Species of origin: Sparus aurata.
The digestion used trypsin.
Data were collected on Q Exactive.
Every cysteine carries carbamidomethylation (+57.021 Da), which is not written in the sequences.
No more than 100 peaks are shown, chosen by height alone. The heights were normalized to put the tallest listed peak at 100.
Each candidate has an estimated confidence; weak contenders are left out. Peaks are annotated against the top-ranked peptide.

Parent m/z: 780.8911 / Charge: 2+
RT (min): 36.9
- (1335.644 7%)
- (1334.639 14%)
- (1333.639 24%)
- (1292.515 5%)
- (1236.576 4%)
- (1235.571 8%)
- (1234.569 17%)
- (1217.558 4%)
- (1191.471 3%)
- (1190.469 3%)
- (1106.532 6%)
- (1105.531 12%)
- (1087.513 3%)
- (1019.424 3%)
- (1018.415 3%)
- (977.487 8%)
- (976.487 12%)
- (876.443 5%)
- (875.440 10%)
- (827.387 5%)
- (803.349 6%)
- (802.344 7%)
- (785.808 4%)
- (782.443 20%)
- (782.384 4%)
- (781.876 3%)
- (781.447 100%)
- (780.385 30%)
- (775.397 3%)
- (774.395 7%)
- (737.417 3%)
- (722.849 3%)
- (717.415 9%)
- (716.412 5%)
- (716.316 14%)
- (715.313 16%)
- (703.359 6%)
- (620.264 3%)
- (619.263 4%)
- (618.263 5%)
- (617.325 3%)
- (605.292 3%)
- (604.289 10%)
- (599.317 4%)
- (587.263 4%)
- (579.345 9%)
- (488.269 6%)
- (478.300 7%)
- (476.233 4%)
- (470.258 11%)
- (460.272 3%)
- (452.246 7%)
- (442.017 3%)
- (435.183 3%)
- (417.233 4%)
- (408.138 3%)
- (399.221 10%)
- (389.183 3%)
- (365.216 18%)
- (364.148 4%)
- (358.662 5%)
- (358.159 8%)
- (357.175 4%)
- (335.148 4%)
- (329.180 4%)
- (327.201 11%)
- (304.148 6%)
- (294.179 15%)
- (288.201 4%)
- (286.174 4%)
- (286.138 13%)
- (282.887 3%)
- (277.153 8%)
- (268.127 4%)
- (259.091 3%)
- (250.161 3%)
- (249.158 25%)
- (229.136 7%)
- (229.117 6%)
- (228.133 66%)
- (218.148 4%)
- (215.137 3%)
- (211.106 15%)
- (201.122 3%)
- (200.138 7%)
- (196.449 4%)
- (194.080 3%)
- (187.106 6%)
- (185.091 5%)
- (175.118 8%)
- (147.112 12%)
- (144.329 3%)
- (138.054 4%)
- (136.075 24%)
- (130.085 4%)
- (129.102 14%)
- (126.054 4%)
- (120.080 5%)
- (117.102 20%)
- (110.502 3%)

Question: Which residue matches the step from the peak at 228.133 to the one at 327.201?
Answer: Gap 99.068: valine (V), residue mass 99.068.

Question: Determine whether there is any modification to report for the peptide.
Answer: None to report.

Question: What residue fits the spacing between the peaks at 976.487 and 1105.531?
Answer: The interval measures 129.044 and matches glutamate (E), residue mass 129.043.

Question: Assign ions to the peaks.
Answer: 129.10: y1-18 | 130.09: y1-17 | 147.11: y1 | 200.14: a2 | 201.12: y2-17 | 211.11: b2-17 | 218.15: y2 | 228.13: b2 | 229.14: b2 iso1 | 327.20: b3 | 329.18: y3-18 | 357.18: int(QVE) | 358.16: int(VEE) | 476.23: y4 | 587.26: y5-17 | 604.29: y5 | 605.29: y5 iso1 | 703.36: y6 | 774.40: y7 | 775.40: y7 iso1 | 875.44: y8 | 876.44: y8 iso1 | 976.49: y9 | 977.49: y9 iso1 | 1087.51: y10-18 | 1105.53: y10 | 1106.53: y10 iso1 | 1234.57: y11 | 1235.57: y11 iso1 | 1236.58: y11 iso2 | 1333.64: y12 | 1334.64: y12 iso1 | 1335.64: y12 iso2

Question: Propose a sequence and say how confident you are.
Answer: VQVEETTAVQEEAK, high